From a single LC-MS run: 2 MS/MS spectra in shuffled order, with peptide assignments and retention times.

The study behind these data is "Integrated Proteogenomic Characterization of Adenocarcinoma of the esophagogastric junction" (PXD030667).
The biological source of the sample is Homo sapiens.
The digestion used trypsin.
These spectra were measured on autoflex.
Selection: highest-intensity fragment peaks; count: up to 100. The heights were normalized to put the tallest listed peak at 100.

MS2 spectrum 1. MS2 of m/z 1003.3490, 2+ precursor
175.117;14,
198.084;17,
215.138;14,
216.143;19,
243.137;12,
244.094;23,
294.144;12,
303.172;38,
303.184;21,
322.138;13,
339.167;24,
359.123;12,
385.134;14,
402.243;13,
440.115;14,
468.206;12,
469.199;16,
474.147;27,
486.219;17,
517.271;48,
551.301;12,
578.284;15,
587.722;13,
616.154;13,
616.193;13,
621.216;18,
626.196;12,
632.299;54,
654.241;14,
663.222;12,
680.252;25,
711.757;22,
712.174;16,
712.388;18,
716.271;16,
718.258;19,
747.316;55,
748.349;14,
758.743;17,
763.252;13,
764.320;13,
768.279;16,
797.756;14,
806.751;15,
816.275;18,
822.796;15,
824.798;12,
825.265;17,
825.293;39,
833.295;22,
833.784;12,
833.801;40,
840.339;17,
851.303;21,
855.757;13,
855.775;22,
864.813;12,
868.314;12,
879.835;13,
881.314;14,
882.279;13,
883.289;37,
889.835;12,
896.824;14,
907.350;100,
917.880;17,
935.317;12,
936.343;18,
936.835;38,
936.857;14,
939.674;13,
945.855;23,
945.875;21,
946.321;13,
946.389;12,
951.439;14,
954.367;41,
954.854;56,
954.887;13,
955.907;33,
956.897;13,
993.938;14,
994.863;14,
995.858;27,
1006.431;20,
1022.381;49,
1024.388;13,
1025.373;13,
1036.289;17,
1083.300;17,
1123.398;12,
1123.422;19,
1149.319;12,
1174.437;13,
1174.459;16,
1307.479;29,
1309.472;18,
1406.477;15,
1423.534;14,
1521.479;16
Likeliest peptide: ELNEDDS[Phospho]TDC[Carbamidomethyl]DDDVQR
Conf.: 0.98
Fragment assignments: y1 (175.117); a2 (215.138); b2 (243.137); y2 (303.172); b3-H2O (339.167); y3 (402.243); b4-H2O (468.206); b4-NH3 (469.199); int NEDD (474.147); b4 (486.219); y4 (517.271); y5 (632.299); y11-H3PO4 2+ (654.241); y12-H3PO4 2+ (711.757); b6 (716.271); y6 (747.316); y13-H2O 2+ (816.275); y13 2+ (825.265); y14-H3PO4 2+ (833.295); y14-H3PO4 2+ isotope (833.801); y14 2+ (882.279); y15-H3PO4 2+ (889.835); y7 (907.350); prec-H3PO4 2+ (954.367); y8 (1022.381); y9 (1123.422); y11-H3PO4 (1307.479)
RT (min): 20.5

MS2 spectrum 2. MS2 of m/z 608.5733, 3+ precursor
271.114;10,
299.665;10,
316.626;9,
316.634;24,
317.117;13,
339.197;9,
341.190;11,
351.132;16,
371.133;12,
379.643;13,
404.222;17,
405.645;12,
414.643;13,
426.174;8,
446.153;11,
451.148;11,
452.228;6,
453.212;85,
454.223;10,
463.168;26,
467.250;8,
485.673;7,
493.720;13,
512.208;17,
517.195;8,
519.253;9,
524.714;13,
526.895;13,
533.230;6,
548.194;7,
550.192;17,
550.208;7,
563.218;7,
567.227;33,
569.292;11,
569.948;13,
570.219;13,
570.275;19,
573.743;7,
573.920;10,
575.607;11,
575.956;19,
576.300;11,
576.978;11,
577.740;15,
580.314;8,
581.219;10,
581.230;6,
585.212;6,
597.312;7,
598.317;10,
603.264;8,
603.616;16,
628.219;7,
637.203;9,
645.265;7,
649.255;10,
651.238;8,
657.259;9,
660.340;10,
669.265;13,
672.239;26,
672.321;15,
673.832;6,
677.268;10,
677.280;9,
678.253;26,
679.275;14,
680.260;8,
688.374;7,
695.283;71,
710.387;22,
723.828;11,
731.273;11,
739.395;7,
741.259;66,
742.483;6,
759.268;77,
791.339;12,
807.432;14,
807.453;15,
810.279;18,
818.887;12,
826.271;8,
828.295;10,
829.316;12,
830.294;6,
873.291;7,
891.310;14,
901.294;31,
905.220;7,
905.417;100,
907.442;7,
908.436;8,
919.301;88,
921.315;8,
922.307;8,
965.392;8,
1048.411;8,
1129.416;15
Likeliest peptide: GHTESC[Carbamidomethyl]SC[Carbamidomethyl]PLQQS[Phospho]PR
Conf.: 0.99
Fragment assignments: y3-H3PO4 (341.190); b7-H2O 2+ (371.133); y7-H3PO4 2+ (404.222); b8-H2O 2+ (451.148); y7 2+ (453.212); b5 (512.208); y8-NH3 2+ (524.714); y8 2+ (533.230); y4 (567.227); y5-H3PO4 (597.312); b6 (672.239); y5-H2O (677.280); y5-NH3 (678.253); y5 (695.283); y6-H3PO4 (710.387); a7 (731.273); b7-H2O (741.259); b7 (759.268); y6-NH3 (791.339); y7-H3PO4 (807.453); a8 (891.310); b8-H2O (901.294); y7 (905.417); b8 (919.301)
RT (min): 17.7